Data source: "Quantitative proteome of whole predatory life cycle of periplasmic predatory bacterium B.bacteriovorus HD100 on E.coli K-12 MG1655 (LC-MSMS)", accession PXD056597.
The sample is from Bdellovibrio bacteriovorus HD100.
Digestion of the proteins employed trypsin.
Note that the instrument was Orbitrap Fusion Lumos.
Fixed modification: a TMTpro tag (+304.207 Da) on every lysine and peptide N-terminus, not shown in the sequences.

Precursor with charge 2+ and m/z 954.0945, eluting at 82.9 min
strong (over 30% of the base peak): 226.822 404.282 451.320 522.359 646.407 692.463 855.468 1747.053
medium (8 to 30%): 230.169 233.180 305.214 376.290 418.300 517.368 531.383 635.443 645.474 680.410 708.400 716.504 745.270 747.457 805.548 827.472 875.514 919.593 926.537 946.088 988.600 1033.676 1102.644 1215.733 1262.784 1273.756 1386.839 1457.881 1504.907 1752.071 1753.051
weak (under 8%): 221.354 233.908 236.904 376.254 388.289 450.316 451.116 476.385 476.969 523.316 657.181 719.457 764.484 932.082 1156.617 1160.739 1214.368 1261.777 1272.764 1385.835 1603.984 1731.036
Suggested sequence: VLETQLNLGLAK, 99%
Modifications: only the fixed ones
Mass error: -0.2 ppm
Explained intensity: 47%
Bonds covered: 11 of 11
Source protein: Triosephosphate isomerase (tpiA, Q6MP18)
Protein positions: 140-151
Measured neutral mass: 1906.174 Da
Residues the ladder does not order: none
Peak annotations: 451.320: y1, 522.359: y2, 635.443: y3, 692.463: y4, 805.548: y5, 919.593: y6, 1160.739: y8, 1261.777: y9, 404.282: b1, 517.368: b2, 646.407: b3, 747.457: b4, 875.514: b5, 988.600: b6, 1102.644: b7, 1215.733: b8, 1272.764: b9, 1385.835: b10, 376.290: a1, 305.214: cleaved tag, 1386.839: b10 isotope